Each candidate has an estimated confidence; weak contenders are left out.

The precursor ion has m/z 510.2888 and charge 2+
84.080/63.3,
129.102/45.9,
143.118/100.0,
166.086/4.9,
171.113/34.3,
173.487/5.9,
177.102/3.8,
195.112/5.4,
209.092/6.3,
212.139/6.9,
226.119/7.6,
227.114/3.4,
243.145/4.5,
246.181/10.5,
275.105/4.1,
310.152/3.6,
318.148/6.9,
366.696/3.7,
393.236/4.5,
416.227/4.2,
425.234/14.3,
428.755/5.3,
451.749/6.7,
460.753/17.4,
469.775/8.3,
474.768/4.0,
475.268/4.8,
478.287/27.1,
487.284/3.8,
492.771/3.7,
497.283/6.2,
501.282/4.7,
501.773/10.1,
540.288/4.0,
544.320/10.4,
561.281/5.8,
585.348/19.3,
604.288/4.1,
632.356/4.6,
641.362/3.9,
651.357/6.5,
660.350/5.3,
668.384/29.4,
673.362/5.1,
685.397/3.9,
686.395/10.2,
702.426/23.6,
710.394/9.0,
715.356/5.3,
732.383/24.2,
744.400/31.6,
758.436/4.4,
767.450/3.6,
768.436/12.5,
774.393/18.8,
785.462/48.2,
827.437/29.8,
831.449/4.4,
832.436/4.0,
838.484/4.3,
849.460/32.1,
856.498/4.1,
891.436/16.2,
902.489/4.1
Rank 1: AVM[+15.9949]SRVNKV
Conf.: 99%
Lower-ranked matches: -
Calculated monoisotopic mass: 1018.5594 Da
Error: +3.6 ppm
Explained intensity: 55%
Backbone bonds with an ion: 7 of 8
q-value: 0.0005
Source protein: Translation initiation factor eIF2B subunit beta (EIF2B2, P49770)
Position in protein: 224-232
Measured neutral mass: 1018.563 Da
Annotation: 84.08 = imm K-NH3; 143.12 = a2; 171.11 = b2; 246.18 = y2; 318.15 = b3; 393.24 = y7-CH4SO++; 416.23 = y7-H2O++; 425.23 = y7++; 451.75 = b8++; 474.77 = y8++; 478.29 = parent-CH4SO++; 497.28 = b5-CH4SO; 501.28 = parent-H2O++; 501.77 = parent-NH3++; 561.28 = b5; 632.36 = a6; 660.35 = b6; 685.40 = y6-NH3; 702.43 = y6; 710.39 = b7-CH4SO; 774.39 = b7; 785.46 = y7-CH4SO; 831.45 = y7-H2O; 832.44 = y7-NH3; 838.48 = b8-CH4SO; 849.46 = y7; 902.49 = b8

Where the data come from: Sample origin: Homo sapiens. These are peptides measured without any protease digest. Note that the data were acquired on Orbitrap Fusion with HCD fragmentation.